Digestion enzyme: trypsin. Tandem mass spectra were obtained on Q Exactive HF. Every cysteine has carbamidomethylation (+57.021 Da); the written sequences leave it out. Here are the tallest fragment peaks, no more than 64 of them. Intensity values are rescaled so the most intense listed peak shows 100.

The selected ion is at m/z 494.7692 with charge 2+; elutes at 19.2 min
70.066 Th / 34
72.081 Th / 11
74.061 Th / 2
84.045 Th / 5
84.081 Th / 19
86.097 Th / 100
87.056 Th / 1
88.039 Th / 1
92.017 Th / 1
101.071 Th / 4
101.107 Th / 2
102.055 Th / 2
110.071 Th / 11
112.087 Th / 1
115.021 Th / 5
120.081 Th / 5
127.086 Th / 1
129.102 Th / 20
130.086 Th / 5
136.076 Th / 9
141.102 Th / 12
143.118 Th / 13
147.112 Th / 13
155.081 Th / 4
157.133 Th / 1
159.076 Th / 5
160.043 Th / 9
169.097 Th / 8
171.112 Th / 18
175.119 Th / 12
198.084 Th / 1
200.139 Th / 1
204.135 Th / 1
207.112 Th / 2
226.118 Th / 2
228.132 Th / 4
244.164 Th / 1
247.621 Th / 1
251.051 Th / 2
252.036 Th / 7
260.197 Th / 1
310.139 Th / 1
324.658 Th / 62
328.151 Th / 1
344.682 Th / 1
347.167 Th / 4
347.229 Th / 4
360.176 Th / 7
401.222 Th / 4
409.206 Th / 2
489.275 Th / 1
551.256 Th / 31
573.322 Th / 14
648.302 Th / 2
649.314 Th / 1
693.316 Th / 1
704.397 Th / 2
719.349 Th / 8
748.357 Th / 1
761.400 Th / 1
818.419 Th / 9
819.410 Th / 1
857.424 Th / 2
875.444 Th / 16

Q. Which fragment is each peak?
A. [(147.112, "y1"), (347.229, "y3"), (573.322, "y5"), (761.400, "y7"), (818.419, "y8"), (875.444, "y9"), (171.112, "b2"), (228.132, "b3"), (129.102, "y1-H2O"), (130.086, "y1-NH3"), (143.118, "a2"), (200.139, "a3"), (310.139, "internal-TPE-H2O"), (328.151, "internal-TPE"), (70.066, "Imm-P"), (72.081, "Imm-V"), (74.061, "Imm-T"), (84.045, "Imm-E-H2O"), (84.081, "Imm-K-NH3"), (86.097, "Imm-L/I"), (101.107, "Imm-K"), (102.055, "Imm-E")]

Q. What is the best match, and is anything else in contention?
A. LGGSTPETVK
Confidence: 0.99

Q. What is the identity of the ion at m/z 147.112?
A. m/z 147.112 corresponds to y1, i.e. the last residue (K), charge 1+.

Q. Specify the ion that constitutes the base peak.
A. You are looking at Imm-L/I at m/z 86.097, which corresponds to the immonium ion of leucine or isoleucine.

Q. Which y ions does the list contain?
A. y1, y3, y5, y7, y8 and y9.

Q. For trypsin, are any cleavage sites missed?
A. None.